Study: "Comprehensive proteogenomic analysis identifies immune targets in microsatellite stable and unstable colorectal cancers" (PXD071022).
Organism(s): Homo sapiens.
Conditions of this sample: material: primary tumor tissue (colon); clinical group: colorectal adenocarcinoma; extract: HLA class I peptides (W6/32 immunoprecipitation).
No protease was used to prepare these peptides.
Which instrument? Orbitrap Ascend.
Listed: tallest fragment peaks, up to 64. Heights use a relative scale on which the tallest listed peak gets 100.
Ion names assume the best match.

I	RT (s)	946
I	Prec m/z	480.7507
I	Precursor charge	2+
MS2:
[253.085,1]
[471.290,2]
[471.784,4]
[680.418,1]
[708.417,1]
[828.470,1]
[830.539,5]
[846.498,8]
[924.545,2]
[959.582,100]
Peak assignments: {"y2": 253.085, "a6": 680.418, "b6": 708.417}
Sequence: HRVTTISM[+15.9949] [tentative]